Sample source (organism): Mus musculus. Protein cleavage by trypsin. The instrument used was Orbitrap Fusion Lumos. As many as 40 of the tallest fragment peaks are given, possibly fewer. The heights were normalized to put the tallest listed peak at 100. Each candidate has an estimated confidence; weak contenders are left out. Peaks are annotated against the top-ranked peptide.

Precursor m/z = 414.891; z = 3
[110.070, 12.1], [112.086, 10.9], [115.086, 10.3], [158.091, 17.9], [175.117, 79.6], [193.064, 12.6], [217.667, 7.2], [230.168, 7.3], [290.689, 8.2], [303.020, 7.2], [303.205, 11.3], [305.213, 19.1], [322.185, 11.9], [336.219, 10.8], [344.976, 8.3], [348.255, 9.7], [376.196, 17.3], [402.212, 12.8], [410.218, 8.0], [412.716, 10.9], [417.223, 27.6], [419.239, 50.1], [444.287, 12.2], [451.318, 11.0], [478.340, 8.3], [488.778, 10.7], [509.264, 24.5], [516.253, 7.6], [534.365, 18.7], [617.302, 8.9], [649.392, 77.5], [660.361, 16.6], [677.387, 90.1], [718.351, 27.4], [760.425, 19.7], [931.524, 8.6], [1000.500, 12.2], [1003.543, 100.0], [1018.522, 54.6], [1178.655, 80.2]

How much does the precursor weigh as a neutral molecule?
1241.651 Da. Working: subtract the proton mass 1.00728 from the m/z, then multiply by 3.

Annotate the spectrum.
y(1)	175.117
y(2)	322.185
y(3)	419.239
b(3)	677.387
b(4) 2+	412.716
y(1)-NH3	158.091
y(3)-NH3	402.212
y(5)-CH4SO	617.302
y(6)-CH4SO	718.351
b(3)-NH3	660.361
b(4)-CH4SO	760.425
a(2)	534.365
a(3)	649.392
imm. R-NH3	112.086
tag ion	305.213

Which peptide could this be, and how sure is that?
{"[TMTpro]-RTDM[Oxidation]PFR": 0.98}